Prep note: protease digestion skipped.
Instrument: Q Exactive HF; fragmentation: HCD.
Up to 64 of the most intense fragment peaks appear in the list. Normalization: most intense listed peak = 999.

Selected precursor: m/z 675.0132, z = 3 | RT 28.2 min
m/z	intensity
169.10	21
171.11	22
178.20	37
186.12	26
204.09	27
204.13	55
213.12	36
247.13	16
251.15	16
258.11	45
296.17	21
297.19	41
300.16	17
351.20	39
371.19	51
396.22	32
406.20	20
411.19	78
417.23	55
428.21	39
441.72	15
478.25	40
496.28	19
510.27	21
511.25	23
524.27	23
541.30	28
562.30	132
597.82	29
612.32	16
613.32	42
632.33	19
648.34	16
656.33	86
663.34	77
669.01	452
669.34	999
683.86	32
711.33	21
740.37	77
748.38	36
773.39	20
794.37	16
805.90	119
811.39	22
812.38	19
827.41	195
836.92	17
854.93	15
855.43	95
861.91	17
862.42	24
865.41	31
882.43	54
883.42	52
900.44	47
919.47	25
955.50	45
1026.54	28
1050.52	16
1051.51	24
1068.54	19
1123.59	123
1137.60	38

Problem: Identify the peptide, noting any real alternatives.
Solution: QGKVDEATAPAKSAGGGFFGK (99%)

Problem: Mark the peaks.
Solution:
m/z 204.13: y2
m/z 351.20: y3
m/z 612.32: y6
m/z 669.34: y7
m/z 740.37: y8
m/z 827.41: y9
m/z 955.50: y10
m/z 478.25: y10^2+
m/z 1026.54: y11
m/z 1123.59: y12
m/z 562.30: y12^2+
m/z 597.82: y13^2+
m/z 648.34: y14^2+
m/z 683.86: y15^2+
m/z 748.38: y16^2+
m/z 805.90: y17^2+
m/z 855.43: y18^2+
m/z 919.47: y19^2+
m/z 613.32: y19^3+
m/z 632.33: y20^3+
m/z 900.44: b9
m/z 1068.54: b11
m/z 836.92: b18^2+
m/z 186.12: y2-H2O
m/z 296.17: b3-H2O
m/z 396.22: b4-NH3
m/z 510.27: b5-H2O
m/z 511.25: b5-NH3
m/z 711.33: b7-NH3
m/z 811.39: b8-H2O
m/z 812.38: b8-NH3
m/z 406.20: b8-H2O^2+
m/z 882.43: b9-H2O
m/z 883.42: b9-NH3
m/z 441.72: b9-H2O^2+
m/z 1050.52: b11-H2O
m/z 1051.51: b11-NH3
m/z 669.01: p-H2O^3+
m/z 169.10: internal AP
m/z 297.19: internal PAK